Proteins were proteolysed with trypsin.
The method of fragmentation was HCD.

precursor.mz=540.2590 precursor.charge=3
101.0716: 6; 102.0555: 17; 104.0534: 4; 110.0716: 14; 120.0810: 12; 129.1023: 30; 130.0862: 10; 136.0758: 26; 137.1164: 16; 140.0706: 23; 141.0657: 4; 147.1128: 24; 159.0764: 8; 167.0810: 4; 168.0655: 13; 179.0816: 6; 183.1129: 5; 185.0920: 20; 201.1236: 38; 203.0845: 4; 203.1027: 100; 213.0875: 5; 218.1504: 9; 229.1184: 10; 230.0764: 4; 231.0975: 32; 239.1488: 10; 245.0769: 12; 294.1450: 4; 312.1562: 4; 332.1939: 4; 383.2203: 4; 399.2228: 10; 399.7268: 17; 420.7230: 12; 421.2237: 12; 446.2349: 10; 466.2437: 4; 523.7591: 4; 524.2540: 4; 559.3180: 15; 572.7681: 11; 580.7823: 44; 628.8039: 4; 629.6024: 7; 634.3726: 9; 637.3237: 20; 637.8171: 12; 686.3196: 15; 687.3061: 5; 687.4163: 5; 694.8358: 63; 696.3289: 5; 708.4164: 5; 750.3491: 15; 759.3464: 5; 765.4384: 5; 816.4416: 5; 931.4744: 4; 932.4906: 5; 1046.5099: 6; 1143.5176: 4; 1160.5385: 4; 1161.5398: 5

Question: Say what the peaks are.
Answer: y1 +K 147.1128, y2 +A 218.1504, y3 +N 332.1939, y4 +N 446.2349, y5 +L 559.3180, y6 +K 687.4163, y7 +E 816.4416, y8 +D 931.4744, y8++ 466.2437, y9 +D 1046.5099, y9++ 523.7591, y10 +N 1160.5385, y10++ 580.7823, y11++ +L 637.3237, y12++ +N[Deamidated] 694.8358, y13++ +E 759.3464, b2 +TE 231.0975, y1-H2O 129.1023, y1-NH3 130.0862, y2-NH3 201.1236, y7-H2O++ 399.7268, y10-NH3 1143.5176, y11-NH3++ 628.8039, y12-NH3++ 686.3196, y13-H2O++ 750.3491, b2-H2O 213.0875, a2 203.1027, N[Deamidated]L internal 229.1184, ND internal 230.0764, EN[Deamidated] internal 245.0769, imm E 102.0555, y10 isotope 1161.5398

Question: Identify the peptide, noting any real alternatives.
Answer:
- TEN[Deamidated]LNDDEKLNNAK 85%
- TENLN[Deamidated]DDEKLNNAK 15%
These differ only in where the modification sits.